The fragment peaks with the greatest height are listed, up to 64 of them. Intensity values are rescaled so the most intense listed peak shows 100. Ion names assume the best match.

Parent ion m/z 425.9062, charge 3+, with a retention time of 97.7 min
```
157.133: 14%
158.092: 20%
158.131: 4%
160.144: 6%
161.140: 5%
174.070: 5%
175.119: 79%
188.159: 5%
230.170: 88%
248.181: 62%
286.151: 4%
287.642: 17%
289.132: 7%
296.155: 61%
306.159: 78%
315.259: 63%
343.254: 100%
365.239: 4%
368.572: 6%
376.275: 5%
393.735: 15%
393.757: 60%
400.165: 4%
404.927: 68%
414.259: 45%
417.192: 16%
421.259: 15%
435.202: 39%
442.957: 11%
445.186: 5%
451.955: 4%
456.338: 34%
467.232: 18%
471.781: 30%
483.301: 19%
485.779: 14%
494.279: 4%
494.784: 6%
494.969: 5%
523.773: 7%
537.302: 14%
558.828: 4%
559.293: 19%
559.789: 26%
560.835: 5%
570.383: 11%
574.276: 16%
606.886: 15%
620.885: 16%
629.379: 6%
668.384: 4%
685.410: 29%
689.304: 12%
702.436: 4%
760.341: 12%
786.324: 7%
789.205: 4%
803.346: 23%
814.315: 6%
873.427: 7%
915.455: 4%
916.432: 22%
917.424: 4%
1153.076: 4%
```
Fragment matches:
* 175.119 = y1
* 306.159 = y2
* 435.202 = y3
* 296.155 = y4²⁺
* 467.232 = y7²⁺
* 343.254 = b1
* 456.338 = b2
* 570.383 = b3
* 685.410 = b4
* 421.259 = b5²⁺
* 485.779 = b6²⁺
* 158.092 = y1-NH3
* 289.132 = y2-NH3
* 417.192 = y3-H2O
* 574.276 = y4-NH3
* 287.642 = y4-NH3²⁺
* 689.304 = y5-NH3
* 803.346 = y6-NH3
* 915.455 = y7-H2O
* 916.432 = y7-NH3
* 668.384 = b4-NH3
* 315.259 = a1
* 286.151 = internal RE
* 230.170 = whole tag
Leading candidate: (+229.16)-IINDREMR, 0.99
Mods: a TMT 6/10/11-plex tag on the N-terminus
Chemical formula: C50[13C]4H95N16[15N]O16S
Source protein: ADP-ribosylation factor 6 (ARF6, P62330)
Location: 106-113
Neutral mass: 1274.697 Da

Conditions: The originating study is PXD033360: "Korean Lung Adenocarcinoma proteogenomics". This one is from Homo sapiens. Experimental condition: material: lung tissue; clinical group: never-smoker lung adenocarcinoma without EGFR or ALK alteration; extract: tryptic peptides, high-pH reversed-phase fraction, global proteome; fraction: 15. Protein cleavage by trypsin. Acquired on Q Exactive with HCD.